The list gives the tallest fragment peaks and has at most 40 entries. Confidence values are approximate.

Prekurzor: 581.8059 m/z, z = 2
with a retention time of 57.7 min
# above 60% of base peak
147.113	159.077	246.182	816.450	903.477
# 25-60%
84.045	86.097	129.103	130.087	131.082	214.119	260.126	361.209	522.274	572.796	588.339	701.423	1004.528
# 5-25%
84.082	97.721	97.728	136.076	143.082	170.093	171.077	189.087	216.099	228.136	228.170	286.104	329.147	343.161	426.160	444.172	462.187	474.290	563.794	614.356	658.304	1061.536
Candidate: TGTSDINLDVK [0.99]
PTMs: none; Calculated monoisotopic mass: 1161.5877 Da; Residues the ladder does not order: T1-G2
Explained peaks: imm. K-NH3 at 84.082, imm. L/I at 86.097, y1-H2O at 129.103, y1-NH3 at 130.087, a2 at 131.082, y1 at 147.113, b2 at 159.077, internal TS-H2O at 171.077, internal TS at 189.087, internal IN at 228.136, y2-H2O at 228.170, y2 at 246.182, b3 at 260.126, b4-H2O at 329.147, internal DIN at 343.161, y3 at 361.209, b5-H2O at 444.172, b5 at 462.187, y4 at 474.290, y10-H2O++ at 522.274, p-H2O++ at 572.796, y5 at 588.339, y6 at 701.423, y7 at 816.450, y8 at 903.477, y9 at 1004.528

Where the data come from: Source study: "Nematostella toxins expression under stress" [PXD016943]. Sample from Nematostella vectensis. The sample: material: whole polyps (3 females pooled); strain: North Carolina population; treatment: control (20 °C, normal conditions). Digestion: trypsin. Peptides were fragmented with HCD and the spectra were recorded on Q Exactive.